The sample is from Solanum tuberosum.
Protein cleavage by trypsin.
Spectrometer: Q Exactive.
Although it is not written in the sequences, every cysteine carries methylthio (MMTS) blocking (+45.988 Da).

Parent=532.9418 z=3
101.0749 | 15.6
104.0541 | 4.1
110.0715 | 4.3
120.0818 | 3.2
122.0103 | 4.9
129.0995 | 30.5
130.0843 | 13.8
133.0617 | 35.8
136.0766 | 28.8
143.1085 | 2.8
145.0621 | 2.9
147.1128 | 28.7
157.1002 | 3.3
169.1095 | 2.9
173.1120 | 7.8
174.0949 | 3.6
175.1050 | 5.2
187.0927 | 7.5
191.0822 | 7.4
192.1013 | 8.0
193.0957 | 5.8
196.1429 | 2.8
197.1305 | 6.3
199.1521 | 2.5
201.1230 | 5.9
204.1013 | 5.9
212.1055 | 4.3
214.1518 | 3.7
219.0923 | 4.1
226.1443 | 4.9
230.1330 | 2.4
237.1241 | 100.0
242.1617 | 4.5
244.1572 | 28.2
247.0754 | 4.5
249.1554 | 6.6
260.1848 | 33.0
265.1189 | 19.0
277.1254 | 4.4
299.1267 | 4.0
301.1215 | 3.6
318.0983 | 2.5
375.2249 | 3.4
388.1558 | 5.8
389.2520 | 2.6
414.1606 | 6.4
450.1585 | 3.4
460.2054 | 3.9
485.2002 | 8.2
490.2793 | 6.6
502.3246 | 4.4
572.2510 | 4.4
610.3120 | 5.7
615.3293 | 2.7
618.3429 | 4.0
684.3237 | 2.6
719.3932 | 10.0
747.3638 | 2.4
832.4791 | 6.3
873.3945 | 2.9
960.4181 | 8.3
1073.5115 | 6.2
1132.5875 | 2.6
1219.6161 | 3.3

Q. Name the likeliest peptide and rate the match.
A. TYISGDQLTKDDIK
P(correct): 99%
Lower-ranked matches: -

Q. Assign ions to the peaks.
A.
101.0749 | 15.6 none
104.0541 | 4.1 none
110.0715 | 4.3 none
120.0818 | 3.2 none
122.0103 | 4.9 none
129.0995 | 30.5 none
130.0843 | 13.8 y1-NH3
133.0617 | 35.8 none
136.0766 | 28.8 immonium Y
143.1085 | 2.8 none
145.0621 | 2.9 none
147.1128 | 28.7 y1
157.1002 | 3.3 none
169.1095 | 2.9 none
173.1120 | 7.8 none
174.0949 | 3.6 none
175.1050 | 5.2 none
187.0927 | 7.5 none
191.0822 | 7.4 none
192.1013 | 8.0 none
193.0957 | 5.8 none
196.1429 | 2.8 none
197.1305 | 6.3 none
199.1521 | 2.5 none
201.1230 | 5.9 none
204.1013 | 5.9 none
212.1055 | 4.3 none
214.1518 | 3.7 none
219.0923 | 4.1 none
226.1443 | 4.9 none
230.1330 | 2.4 none
237.1241 | 100.0 a2
242.1617 | 4.5 none
244.1572 | 28.2 none
247.0754 | 4.5 none
249.1554 | 6.6 none
260.1848 | 33.0 none
265.1189 | 19.0 b2
277.1254 | 4.4 none
299.1267 | 4.0 none
301.1215 | 3.6 none
318.0983 | 2.5 none
375.2249 | 3.4 y3
388.1558 | 5.8 none
389.2520 | 2.6 none
414.1606 | 6.4 none
450.1585 | 3.4 none
460.2054 | 3.9 TKDD internal
485.2002 | 8.2 none
490.2793 | 6.6 none
502.3246 | 4.4 none
572.2510 | 4.4 none
610.3120 | 5.7 y11^2
615.3293 | 2.7 none
618.3429 | 4.0 y5
684.3237 | 2.6 none
719.3932 | 10.0 y6
747.3638 | 2.4 none
832.4791 | 6.3 y7
873.3945 | 2.9 none
960.4181 | 8.3 none
1073.5115 | 6.2 none
1132.5875 | 2.6 y10
1219.6161 | 3.3 y11

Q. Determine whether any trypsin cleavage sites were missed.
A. Missed cleavage count: 1; located after K10.